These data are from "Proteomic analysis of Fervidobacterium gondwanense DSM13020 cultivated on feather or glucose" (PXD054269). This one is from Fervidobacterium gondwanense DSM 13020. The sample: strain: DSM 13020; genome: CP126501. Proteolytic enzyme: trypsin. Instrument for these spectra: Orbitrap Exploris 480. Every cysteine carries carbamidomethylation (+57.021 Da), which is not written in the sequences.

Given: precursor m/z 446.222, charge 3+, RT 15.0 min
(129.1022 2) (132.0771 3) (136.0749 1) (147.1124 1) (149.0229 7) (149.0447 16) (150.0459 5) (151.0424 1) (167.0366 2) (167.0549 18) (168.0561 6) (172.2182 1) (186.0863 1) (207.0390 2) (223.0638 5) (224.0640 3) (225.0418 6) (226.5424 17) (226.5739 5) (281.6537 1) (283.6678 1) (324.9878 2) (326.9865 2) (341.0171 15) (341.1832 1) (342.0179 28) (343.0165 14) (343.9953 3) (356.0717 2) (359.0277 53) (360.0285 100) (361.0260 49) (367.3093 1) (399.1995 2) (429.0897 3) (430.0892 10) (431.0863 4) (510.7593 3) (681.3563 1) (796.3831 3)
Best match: NQGQLDDYQKK
Certainty: 0.90
Runners-up: none close
Molecular formula: C56H89N17O21; Theoretical neutral mass: 1335.6419 Da; Share of listed intensity explained: 4%; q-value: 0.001; Source protein: Carbohydrate ABC transporter substrate-binding protein, CUT1 family (SAMN02745226_00441, A0A1M7S4G9); Location: 241-251; Taxon: Fervidobacterium gondwanense; Neutral mass: 1335.644 Da; Order not fixed by the main ion series: N1-L5, Y8-K10
Peak labels: 129.1022 -> y1-H2O+, 136.0749 -> imm Y, 147.1124 -> y1+, 283.6678 -> y4++, 341.1832 -> y5++, 510.7593 -> y8-NH3++, 681.3563 -> y5+, 796.3831 -> y6+